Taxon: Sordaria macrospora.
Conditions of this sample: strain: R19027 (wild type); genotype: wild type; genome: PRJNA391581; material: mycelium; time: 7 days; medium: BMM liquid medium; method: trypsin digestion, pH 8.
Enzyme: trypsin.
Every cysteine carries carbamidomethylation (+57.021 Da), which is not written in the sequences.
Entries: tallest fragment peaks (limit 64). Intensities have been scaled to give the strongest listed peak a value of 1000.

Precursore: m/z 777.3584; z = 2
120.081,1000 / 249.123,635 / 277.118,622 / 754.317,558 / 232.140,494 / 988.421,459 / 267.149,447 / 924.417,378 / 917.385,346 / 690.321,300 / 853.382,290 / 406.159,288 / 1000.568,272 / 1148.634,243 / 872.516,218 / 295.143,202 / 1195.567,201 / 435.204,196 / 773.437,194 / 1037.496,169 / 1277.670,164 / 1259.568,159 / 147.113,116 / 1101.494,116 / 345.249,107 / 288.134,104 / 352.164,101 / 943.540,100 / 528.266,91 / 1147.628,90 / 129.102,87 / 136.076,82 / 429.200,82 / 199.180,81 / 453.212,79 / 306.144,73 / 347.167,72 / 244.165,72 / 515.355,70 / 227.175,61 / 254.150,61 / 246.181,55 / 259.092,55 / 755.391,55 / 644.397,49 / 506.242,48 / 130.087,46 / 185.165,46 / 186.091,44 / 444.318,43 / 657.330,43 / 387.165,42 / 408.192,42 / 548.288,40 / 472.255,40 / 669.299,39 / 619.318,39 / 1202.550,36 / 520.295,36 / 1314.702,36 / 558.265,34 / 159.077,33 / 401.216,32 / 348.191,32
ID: FFGTIAYPYM[+15.9949]N[+0.9840]GR 0.98
Calculated monoisotopic mass: 1552.7021 Da
Precursor neutral mass: 1552.702 Da
Order not fixed by the main ion series: P8-M10, G12-R13
Fragment ions: {"y2": 232.140, "y3": 347.167, "y6": 754.317, "y7": 917.385, "y8": 988.421, "y9": 1101.494, "y10": 1202.550, "y11": 1259.568, "b2": 295.143, "b3": 352.164, "b4": 453.212, "y6-CH4SO": 690.321, "y7-CH4SO": 853.382, "y8-CH4SO": 924.417, "y11-CH4SO": 1195.567, "b4-H2O": 435.204, "b5-H2O": 548.288, "b6-H2O": 619.318, "a2": 267.149, "internal GT": 159.077, "internal FGT-H2O": 288.134, "internal FGT": 306.144, "internal IAY": 348.191, "Imm-F": 120.081, "Imm-Y": 136.076}